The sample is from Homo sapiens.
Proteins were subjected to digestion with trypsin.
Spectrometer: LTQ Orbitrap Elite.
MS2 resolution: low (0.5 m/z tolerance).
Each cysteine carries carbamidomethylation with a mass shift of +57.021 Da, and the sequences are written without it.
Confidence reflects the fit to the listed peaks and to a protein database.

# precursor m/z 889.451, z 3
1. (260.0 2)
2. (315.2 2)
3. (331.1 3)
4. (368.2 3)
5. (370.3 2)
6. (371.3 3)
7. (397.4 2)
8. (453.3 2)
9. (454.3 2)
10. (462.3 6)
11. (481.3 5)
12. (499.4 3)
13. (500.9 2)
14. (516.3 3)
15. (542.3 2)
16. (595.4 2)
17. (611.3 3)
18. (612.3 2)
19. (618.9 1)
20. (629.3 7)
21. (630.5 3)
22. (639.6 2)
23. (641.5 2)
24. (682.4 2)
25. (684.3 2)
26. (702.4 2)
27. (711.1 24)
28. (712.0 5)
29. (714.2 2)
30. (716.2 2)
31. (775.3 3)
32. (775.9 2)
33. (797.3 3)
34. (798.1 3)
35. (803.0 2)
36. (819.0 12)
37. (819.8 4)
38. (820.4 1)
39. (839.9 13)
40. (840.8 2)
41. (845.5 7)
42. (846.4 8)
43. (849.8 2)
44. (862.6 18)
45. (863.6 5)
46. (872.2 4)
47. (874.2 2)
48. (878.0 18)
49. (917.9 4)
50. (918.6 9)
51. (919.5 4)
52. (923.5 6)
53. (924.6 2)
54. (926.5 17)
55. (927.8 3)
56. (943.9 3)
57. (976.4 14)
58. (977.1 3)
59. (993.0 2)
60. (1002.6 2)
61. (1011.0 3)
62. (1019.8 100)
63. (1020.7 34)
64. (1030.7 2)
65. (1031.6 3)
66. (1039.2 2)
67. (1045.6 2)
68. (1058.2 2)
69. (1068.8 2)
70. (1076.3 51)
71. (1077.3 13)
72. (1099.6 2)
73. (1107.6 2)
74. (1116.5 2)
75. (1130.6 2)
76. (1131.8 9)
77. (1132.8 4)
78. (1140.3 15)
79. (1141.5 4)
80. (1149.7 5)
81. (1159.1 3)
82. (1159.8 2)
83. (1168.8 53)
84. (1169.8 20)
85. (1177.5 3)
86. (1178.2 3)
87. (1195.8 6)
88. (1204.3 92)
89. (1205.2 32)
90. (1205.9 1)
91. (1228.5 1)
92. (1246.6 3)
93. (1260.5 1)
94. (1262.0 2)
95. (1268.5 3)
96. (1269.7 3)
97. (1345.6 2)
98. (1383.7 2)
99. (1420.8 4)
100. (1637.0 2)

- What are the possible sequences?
    MQAGQISVQSSEPSSPEPGKVNIPAK - firm, 99%

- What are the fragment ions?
  331.1 -> b3; 462.3 -> y9^2; 516.3 -> b5; 542.3 -> y5; 611.3 -> b6-H2O; 612.3 -> b6-H2O 13C; 629.3 -> b6; 711.1 -> y14^2; 819.0 -> y16^2; 839.9 -> y25-H2O^3; 862.6 -> y17^2; 923.5 -> y9; 924.6 -> y9 13C; 926.5 -> y18^2 or b9-NH3; 976.4 -> y19^2; 1019.8 -> y20^2; 1030.7 -> b10; 1076.3 -> y21^2; 1140.3 -> y22^2; 1149.7 -> y11; 1168.8 -> y23^2; 1204.3 -> y24^2; 1246.6 -> b12; 1420.8 -> y14; 1637.0 -> y16

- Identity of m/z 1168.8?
  m/z 1168.8 is identified as y23^2, representing the last 23 residues (GQISVQSSEPSSPEPGKVNIPAK), charge 2+.

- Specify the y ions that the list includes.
  y5, y9, y11, y14, y16, y17, y19, y20, y21, y22, y23 and y24.

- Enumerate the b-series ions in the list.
  b3, b5, b6, b10 and b12.

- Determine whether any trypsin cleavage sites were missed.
  Missed cleavages: 1; C-terminal to K20.